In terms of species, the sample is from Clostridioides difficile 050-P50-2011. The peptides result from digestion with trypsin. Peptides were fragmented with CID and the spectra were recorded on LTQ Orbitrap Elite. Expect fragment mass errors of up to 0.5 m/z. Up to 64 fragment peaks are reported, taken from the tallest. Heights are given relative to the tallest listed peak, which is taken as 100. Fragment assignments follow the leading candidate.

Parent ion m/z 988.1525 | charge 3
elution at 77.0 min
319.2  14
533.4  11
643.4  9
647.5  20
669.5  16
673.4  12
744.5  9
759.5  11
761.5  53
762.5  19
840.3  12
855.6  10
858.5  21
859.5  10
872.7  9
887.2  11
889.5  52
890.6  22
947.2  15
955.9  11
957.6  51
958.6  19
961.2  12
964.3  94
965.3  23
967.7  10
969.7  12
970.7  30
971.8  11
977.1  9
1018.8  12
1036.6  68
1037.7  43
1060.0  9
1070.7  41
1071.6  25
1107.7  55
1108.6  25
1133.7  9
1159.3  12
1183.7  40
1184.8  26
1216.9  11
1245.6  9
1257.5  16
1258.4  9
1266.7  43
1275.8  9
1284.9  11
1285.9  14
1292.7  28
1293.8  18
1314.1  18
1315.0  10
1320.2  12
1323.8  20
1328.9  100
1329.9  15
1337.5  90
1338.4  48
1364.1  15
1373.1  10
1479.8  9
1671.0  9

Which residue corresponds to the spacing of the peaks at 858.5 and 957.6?
Gap of 99.1 observed, consistent with residue mass 99.1 for valine (V).

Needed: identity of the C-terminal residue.
K (lysine).

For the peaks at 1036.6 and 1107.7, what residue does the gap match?
A gap of 71.1 fits alanine (A), residue mass 71.0.

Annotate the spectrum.
y3 at 319.2, y5 at 533.4, y6 at 647.5, y7 at 761.5, y8 at 889.5, y9 at 1036.6, y10 at 1107.7, y12 at 1292.7, y16++ at 840.3, y18++ at 947.2, y23++ at 1216.9, y26++ at 1337.5, y27++ at 1373.1, b8 at 759.5, b9 at 858.5, b10 at 957.6, b11 at 1070.7, b12 at 1183.7, b13 at 1284.9, b17 at 1671.0, b20++ at 964.3, y7-NH3 at 744.5, y12-NH3 at 1275.8, b14-H2O++ at 669.5, b18-H2O++ at 855.6, y7 isotope at 762.5, b9 isotope at 859.5, b10 isotope at 958.6, b11 isotope at 1071.6, y10 isotope at 1108.6, b12 isotope at 1184.8, y12 isotope at 1293.8

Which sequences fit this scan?
M[Oxidation]AAPSGVEVVILTAEDAGQAFQNNTLGDK
Probability: 98%
Other contenders: none